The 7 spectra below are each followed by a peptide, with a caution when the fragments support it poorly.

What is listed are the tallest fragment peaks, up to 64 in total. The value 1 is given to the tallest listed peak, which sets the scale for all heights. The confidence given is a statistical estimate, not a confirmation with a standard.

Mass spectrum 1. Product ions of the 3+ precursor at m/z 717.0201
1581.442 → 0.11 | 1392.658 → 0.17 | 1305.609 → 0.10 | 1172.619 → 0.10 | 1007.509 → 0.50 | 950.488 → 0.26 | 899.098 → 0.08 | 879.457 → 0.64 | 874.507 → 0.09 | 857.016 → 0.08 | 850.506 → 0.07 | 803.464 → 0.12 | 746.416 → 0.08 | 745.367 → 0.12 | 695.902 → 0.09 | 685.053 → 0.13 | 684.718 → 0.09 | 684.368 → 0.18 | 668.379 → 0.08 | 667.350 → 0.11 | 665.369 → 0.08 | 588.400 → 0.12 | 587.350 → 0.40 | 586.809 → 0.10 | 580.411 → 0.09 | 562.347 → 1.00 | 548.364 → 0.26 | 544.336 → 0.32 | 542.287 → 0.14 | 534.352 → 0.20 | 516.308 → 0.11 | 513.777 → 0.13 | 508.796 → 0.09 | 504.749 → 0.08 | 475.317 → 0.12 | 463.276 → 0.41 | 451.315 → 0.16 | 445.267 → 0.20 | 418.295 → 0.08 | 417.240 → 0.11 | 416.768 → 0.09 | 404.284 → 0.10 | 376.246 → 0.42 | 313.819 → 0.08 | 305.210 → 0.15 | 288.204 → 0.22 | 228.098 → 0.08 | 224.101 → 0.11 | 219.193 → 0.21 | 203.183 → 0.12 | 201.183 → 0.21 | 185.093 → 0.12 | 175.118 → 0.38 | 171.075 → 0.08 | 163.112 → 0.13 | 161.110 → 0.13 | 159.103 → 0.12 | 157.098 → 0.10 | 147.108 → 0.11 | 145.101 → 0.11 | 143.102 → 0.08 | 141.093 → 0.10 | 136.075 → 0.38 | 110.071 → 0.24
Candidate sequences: {"(itraq8)-ASVPSGAS(ph)TGAYEAVELR": "65%", "(itraq8)-ASVPSGAST(ph)GAYEAVELR": "15%", "(itraq8)-ASVPS(ph)GASTGAYEAVELR": "15%"}
Localization is not certain.
Peak identities, assuming the first:
mz,ion
562.347,b3
879.457,y7
1007.509,y9
376.246,b1
463.276,b2
587.350,y5
175.118,y1
136.075,imm. Y
544.336,b3-18
950.488,y8
288.204,y2
534.352,a3
445.267,b2-18
684.368,precursor-98^3
1392.658,y14-98
305.210,tag ion
745.367,y15-98^2
803.464,b6
185.093,int. PS
417.240,y3
516.308,y4
1172.619,b11-98
157.098,int. PS-28
874.507,b7
746.416,b5

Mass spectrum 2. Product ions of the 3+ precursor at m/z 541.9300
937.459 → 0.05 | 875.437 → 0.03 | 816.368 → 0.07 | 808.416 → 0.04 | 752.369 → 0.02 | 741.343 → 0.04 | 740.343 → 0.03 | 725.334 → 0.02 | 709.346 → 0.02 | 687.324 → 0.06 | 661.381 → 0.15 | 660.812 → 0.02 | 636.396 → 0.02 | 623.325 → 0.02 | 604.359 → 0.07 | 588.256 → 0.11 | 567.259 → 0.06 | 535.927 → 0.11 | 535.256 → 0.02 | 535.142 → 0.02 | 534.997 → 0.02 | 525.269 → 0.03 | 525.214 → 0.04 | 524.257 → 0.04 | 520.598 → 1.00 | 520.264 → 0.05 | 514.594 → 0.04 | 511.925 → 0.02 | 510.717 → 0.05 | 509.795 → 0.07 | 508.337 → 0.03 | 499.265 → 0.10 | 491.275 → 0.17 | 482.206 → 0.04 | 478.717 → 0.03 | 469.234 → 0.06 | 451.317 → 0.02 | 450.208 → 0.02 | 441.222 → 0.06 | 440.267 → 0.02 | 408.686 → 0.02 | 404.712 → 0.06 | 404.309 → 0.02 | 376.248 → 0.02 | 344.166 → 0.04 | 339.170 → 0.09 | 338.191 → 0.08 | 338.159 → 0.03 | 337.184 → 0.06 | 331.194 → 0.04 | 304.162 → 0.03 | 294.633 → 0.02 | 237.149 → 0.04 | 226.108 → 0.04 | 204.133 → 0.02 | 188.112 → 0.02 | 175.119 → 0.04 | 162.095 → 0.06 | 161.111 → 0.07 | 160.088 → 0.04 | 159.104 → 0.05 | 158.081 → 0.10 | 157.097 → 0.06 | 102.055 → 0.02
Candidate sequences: {"(itraq8)-ADLGM(ox)EVM(ox)HER": "99%"}
Peak identities:
mz,ion
520.598,precursor-64^3
491.275,b2
661.381,b4
588.256,y4
535.927,precursor-18^3
604.359,b3
816.368,y6
567.259,y9^2
441.222,y3
687.324,y5
510.717,y8^2
937.459,b6
808.416,b5
524.257,y4-64
482.206,y7^2
175.119,y1
344.166,y5^2
304.162,y2
478.717,y8-64^2
450.208,y7-64^2
535.256,y9-64^2
623.325,y5-64
408.686,y6^2
752.369,y6-64
294.633,y4^2
660.812,b9^2
725.334,b10^2
376.248,b1
102.055,imm. E

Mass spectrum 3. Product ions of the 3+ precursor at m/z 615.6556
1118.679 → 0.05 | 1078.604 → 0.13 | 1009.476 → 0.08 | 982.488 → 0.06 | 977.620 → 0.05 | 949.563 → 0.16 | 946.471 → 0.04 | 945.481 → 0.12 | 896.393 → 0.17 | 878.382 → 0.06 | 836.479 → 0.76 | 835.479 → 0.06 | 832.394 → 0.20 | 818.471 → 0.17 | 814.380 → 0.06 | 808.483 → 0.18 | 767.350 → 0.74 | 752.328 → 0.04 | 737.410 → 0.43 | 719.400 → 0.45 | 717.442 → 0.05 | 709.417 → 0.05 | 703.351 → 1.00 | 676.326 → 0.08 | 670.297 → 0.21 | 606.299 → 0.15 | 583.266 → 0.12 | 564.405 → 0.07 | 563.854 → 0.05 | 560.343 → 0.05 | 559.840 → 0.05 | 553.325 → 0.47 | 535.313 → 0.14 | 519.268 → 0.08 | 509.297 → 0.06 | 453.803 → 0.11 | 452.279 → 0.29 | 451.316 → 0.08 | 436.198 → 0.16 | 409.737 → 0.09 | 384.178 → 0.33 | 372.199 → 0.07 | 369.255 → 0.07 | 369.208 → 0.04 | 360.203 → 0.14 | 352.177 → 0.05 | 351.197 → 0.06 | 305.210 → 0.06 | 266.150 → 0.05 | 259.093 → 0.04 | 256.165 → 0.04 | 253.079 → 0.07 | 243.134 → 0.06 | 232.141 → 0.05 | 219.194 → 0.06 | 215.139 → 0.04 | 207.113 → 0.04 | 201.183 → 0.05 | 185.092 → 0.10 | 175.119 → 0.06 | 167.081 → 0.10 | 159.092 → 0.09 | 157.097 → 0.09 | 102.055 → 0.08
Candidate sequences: {"(itraq8)-FTPSVIEPSFGM(ox)GR": "99%"}
Peak identities:
mz,ion
703.351,y7-64
836.479,b5
767.350,y7
553.325,b2
719.400,b4-18
737.410,b4
384.178,y7^2
452.279,b1
670.297,y6
832.394,y8-64
808.483,a5
818.471,b5-18
896.393,y8
436.198,y4
949.563,b6
606.299,y6-64
535.313,b2-18
1078.604,b7
583.266,y5
945.481,y9-64
185.092,int. PS
167.081,int. PS-18
157.097,int. PS-28
102.055,imm. E
1009.476,y9
519.268,y5-64
372.199,y4-64
243.134,int. IE
175.119,y1
305.210,tag ion
878.382,y8-18
709.417,a4
352.177,y7-64^2
232.141,y2
215.139,int. IE-28

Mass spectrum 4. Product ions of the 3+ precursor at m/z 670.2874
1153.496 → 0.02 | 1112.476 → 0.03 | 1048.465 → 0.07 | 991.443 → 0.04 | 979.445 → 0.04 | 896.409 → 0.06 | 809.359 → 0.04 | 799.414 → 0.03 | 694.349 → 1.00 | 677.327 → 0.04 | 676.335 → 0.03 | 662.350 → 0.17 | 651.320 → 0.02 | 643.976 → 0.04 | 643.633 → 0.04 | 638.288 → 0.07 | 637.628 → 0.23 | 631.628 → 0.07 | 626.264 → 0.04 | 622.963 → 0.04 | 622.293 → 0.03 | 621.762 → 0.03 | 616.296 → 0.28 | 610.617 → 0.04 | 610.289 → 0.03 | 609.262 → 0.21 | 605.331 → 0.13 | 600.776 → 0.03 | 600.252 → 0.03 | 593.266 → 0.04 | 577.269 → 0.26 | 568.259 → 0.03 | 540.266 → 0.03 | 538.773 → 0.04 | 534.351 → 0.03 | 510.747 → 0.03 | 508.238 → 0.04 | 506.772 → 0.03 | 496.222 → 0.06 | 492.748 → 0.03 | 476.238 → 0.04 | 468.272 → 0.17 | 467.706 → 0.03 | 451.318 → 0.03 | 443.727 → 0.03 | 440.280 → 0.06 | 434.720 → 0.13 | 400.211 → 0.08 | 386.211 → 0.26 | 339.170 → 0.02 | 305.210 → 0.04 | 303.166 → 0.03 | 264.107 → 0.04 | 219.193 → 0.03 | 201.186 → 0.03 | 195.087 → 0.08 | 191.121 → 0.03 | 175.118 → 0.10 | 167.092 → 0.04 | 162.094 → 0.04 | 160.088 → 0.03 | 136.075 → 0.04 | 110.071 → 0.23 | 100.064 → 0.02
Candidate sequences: {"(itraq8)-YHGHS(ph)M(ox)SDPGTTYR": "98%"}
Peak identities:
mz,ion
694.349,y6
110.071,imm. H
637.628,precursor-98^3
609.262,b8-98^2
662.350,b3
468.272,b1
605.331,b2
434.720,b5-98^2
175.118,y1
400.211,b4^2
195.087,int. HG
896.409,y8
440.280,a1
136.075,imm. Y
167.092,int. HG-28
508.238,b6-98^2
979.445,y9-64
809.359,y7
305.210,tag ion
677.327,y6-17
1112.476,y10-98
676.335,y6-18
540.266,y4
799.414,b4
303.166,b2^2
339.170,y6-17^2

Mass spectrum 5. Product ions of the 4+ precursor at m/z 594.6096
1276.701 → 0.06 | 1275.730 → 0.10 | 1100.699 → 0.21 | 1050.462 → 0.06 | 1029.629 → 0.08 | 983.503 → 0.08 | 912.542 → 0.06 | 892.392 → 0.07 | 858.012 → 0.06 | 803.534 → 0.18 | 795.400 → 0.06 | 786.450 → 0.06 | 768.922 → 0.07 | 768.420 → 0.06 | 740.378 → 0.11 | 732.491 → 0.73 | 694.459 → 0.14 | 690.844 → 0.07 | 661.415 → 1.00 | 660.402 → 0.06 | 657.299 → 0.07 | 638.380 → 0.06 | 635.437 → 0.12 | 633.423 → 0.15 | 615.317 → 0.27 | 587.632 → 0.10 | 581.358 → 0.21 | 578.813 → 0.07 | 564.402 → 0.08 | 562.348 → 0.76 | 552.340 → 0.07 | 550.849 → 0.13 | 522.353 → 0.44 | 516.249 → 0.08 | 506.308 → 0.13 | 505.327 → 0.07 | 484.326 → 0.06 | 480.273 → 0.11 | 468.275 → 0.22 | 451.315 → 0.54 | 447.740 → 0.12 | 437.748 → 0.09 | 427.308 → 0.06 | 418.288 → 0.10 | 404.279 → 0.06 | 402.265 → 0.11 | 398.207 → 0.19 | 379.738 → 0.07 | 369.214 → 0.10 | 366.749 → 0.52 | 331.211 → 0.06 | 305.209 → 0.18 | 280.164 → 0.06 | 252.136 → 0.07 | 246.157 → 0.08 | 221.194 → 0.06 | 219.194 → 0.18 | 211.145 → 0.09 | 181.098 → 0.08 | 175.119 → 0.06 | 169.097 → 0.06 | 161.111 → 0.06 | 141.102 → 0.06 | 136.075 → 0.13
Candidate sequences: {"(itraq8)-SLGVPATVVM(ox)PTVAPLAK(itraq8)": "99%"}
Peak identities:
mz,ion
661.415,b4
562.348,b3
732.491,y4
451.315,y1
366.749,y4^2
522.353,y2
615.317,int. PATVVM(ox)
1100.699,y8
803.534,y5
305.209,tag ion
633.423,a4
550.849,y8^2
635.437,y3
402.265,y5^2
369.214,int. VPAT
1275.730,b10
211.145,int. PL
1029.629,b8
505.327,b2
858.012,y14^2
141.102,int. PA-28
912.542,b7-18
169.097,int. PA

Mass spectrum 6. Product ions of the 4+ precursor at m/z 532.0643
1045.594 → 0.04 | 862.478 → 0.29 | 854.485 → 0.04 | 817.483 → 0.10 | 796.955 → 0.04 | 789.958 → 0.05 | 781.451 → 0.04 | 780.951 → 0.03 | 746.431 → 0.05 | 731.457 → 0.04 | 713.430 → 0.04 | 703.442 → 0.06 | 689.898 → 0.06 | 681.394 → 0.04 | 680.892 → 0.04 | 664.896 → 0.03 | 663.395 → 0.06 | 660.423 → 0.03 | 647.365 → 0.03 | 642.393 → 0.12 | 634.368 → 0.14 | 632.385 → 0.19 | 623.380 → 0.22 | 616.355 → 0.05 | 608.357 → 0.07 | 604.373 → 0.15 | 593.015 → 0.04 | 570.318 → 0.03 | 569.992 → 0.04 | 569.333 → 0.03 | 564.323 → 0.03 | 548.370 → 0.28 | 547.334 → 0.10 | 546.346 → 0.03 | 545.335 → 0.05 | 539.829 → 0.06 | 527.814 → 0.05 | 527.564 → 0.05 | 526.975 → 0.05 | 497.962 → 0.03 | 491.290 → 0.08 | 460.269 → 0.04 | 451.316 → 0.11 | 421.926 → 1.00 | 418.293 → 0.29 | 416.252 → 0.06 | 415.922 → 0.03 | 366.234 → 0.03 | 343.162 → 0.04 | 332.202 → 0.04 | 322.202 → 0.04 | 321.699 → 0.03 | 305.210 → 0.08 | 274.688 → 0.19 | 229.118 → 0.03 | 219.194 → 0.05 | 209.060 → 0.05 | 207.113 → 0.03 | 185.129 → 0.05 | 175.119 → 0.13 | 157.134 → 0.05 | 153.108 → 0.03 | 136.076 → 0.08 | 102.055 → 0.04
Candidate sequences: {"(itraq8)-IESLDPALIRPGRIDR": "85%"}
Peak identities:
mz,ion
421.926,y11^3
418.293,b1
862.478,b5
623.380,y11-18^2
632.385,y11^2
634.368,b3
175.119,y1
547.334,b2
305.210,tag ion
689.898,y12^2
539.829,y9-17^2
526.975,y14^3
527.564,precursor-18^4
527.814,precursor-17^4
185.129,int. AL
789.958,y14^2
157.134,int. AL-28
746.431,y13^2
616.355,y5
681.394,y12-17^2
569.992,y15^3
680.892,y12-18^2
102.055,imm. E
460.269,y12^3
854.485,y15^2
781.451,y14-17^2
780.951,y14-18^2
497.962,y13^3
229.118,int. LD

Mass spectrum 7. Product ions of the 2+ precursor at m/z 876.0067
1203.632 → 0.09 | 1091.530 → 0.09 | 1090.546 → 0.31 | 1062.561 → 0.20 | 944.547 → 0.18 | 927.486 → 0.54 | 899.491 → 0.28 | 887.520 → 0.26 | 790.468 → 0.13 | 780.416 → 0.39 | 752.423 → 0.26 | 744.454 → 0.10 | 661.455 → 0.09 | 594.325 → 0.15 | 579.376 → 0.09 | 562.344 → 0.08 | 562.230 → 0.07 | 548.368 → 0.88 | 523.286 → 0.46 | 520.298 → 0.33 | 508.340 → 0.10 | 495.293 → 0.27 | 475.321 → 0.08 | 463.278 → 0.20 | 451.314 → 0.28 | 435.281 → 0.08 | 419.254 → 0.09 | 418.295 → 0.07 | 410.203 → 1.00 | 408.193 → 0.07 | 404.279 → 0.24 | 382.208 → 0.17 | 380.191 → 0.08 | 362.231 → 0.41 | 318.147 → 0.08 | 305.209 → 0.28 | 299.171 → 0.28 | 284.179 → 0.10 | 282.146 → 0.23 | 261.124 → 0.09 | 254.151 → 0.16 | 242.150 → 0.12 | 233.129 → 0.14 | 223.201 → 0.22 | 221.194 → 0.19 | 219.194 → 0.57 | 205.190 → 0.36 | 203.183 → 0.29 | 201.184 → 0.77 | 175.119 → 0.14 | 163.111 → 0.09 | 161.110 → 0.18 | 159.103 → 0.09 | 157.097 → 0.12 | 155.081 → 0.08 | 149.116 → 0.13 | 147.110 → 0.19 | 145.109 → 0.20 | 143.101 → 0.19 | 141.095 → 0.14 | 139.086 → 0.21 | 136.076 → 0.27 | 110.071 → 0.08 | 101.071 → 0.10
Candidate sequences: {"(itraq8)-GTGPYFYLPK(itraq8)": "95%"}
Peak identities:
mz,ion
548.368,y2
927.486,b6
362.231,b1
780.416,b5
520.298,b3
1090.546,b7
451.314,y1
305.209,tag ion
899.491,a6
136.076,imm. Y
752.423,a5
463.278,b2
661.455,y3
1203.632,b8
435.281,a2
408.193,int. PYF

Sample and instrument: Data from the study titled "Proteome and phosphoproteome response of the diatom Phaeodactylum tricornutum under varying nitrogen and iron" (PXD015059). Sampled organism(s): Phaeodactylum tricornutum. The proteins underwent trypsin digestion. The mass spectrometer was LTQ Orbitrap Velos.